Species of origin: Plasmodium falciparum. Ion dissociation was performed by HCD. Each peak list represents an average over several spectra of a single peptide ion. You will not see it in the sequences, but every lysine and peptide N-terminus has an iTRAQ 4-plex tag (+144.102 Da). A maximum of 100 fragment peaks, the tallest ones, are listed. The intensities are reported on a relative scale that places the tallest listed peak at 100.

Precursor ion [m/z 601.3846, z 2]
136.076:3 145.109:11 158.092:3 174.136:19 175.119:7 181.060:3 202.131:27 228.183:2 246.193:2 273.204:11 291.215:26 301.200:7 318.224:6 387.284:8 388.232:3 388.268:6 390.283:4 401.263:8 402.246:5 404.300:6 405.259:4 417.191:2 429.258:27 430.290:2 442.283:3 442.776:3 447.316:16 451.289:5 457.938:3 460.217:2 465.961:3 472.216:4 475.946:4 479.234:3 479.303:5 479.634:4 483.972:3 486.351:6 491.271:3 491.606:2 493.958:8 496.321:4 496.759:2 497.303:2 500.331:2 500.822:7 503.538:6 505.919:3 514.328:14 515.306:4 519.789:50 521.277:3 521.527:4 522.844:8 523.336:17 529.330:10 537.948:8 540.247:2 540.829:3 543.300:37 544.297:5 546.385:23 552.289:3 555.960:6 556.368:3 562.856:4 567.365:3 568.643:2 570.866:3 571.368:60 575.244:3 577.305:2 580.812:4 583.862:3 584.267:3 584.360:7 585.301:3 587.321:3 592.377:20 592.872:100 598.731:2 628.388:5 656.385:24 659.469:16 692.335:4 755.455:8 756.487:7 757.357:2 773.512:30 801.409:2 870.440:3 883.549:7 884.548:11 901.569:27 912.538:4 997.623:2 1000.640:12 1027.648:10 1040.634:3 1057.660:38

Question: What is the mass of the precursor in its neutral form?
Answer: 1200.755 Da [(m/z − 1.00728) × 2].

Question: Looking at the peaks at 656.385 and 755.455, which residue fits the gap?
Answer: It works out to 99.070, which fits valine (V) (residue mass 99.068).

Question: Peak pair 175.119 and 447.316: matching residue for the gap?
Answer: Spacing 272.197 -> lysine (K) with an iTRAQ 4-plex tag, residue mass 272.197.

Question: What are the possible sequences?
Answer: GVQNIVKR
Reliability: 0.99
Also possible: -

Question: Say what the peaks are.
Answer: y1 = 175.119 | y2 = 447.316 | y3 = 546.385 | y4 = 659.469 | y5 = 773.512 | y6 = 901.569 | y6^2 = 451.289 | y7 = 1000.640 | y7^2 = 500.822 | b1 = 202.131 | b2 = 301.200 | b3 = 429.258 | b4 = 543.300 | b5 = 656.385 | b6 = 755.455 | b7 = 1027.648 | b7^2 = 514.328 | y1-NH3 = 158.092 | y2-NH3 = 430.290 | y5-NH3 = 756.487 | y6-NH3 = 884.548 | y6-NH3^2 = 442.776 | a1 = 174.136 | a2 = 273.204 | a3 = 401.263 | a4 = 515.306 | a5 = 628.388 | parent-H2O^2 = 592.377 | parent-NH3^2 = 592.872 | tag ion = 145.109 | b4 13C = 544.297